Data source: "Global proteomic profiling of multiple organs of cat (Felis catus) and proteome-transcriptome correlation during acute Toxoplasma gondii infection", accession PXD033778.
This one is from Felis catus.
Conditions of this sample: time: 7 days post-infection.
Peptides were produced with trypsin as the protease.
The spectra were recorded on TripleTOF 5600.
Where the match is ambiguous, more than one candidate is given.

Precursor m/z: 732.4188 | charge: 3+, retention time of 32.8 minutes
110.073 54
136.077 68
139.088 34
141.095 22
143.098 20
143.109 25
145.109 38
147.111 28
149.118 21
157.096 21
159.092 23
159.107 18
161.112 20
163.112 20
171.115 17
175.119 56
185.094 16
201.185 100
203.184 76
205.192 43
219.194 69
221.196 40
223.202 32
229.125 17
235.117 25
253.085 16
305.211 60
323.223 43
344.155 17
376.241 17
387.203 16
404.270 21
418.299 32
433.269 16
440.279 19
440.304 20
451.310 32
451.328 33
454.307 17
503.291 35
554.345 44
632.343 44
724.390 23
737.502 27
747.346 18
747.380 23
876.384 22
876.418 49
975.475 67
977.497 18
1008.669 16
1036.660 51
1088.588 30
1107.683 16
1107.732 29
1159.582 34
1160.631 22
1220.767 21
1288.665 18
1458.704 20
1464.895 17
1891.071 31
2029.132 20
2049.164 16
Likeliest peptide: (+304.21)-K(+304.21)GLEAIVEDEVTQR (99%)
Molecular formula: C81[13C]14H163N25[15N]2O31
Theoretical neutral mass: 2194.2419 Da
Mass error: -3.3 ppm
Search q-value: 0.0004
Neutral mass: 2194.235 Da
Order taken from the database: G2-L3, V11-Q13
Labelled peaks: 175.119 = y1; 503.291 = y4; 632.343 = y5; 747.346 = y6; 876.418 = y7; 975.475 = y8; 1159.582 = y10; 1458.704 = y13; 737.502 = b1; 454.307 = b3 2+; 1036.660 = b4; 1107.683 = b5; 554.345 = b5 2+; 1220.767 = b6; 387.203 = y3-NH3; 305.211 = tag ion